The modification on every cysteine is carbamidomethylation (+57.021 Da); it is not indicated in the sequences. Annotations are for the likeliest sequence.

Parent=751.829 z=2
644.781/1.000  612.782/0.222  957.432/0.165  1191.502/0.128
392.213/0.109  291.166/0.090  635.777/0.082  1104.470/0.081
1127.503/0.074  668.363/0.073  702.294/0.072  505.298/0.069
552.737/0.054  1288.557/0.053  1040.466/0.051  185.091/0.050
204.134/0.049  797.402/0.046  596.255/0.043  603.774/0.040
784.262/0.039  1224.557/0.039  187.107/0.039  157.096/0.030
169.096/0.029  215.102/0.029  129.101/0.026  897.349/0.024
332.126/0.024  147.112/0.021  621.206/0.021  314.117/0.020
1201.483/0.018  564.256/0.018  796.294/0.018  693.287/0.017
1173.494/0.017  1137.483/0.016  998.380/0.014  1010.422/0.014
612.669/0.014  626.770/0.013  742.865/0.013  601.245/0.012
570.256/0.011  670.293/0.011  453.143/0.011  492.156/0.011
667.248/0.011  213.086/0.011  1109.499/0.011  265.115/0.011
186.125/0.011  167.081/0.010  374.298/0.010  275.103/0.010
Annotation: y1 (147.112) | y2 (204.134) | y3 (291.166) | y4 (392.213) | y5 (505.298) | y6 (668.363) | y7 (797.402) | y8 (957.432) | y9 (1104.470) | y9²⁺ (552.737) | y10 (1191.502) | y10²⁺ (596.255) | y11 (1288.557) | y11²⁺ (644.781) | y12²⁺ (702.294) | b2 (215.102) | y1-H2O (129.101) | y2-H2O (186.125) | y9-CH4SO (1040.466) | y10-CH4SO (1127.503) | y10-H2O (1173.494) | y10-CH4SO²⁺ (564.256) | y11-CH4SO (1224.557) | y11-CH4SO²⁺ (612.782) | y11-H2O²⁺ (635.777) | y12-CH4SO²⁺ (670.293) | y12-H2O²⁺ (693.287) | a2 (187.107) | int. PS-CO (157.096) | int. PS-H2O (167.081) | int. PS (185.091) | int. DP (213.086) | int. PSM[Oxidation]-H2O (314.117) | int. PSM[Oxidation] (332.126) | int. CEY (453.143) | int. PSM[Oxidation]C (492.156) | int. PSM[Oxidation]CEY (784.262)
Leading candidate: VDPSM[Oxidation]CEYLTSGK - very high
Modified residues: oxidation on M5
Formula: C62H99N15O24S2
Share of listed intensity explained: 90%
Cleavages seen: 12 of 12
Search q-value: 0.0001
From protein: CBM20 domain-containing protein (KIW84_021965, A0A9D5B621)
Protein positions: 895-907
Protein's organism: Pisum sativum
Residues the ladder does not order: none

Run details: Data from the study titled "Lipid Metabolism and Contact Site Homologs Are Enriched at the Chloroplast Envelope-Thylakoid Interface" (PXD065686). The origin of the sample is Lathyrus oleraceus. Sample conditions: material: chloroplast membrane fraction; extract: sucrose gradient membrane fraction, in-gel tryptic digest. The protein sample was treated with trypsin for digestion. MS/MS acquired on Orbitrap Eclipse.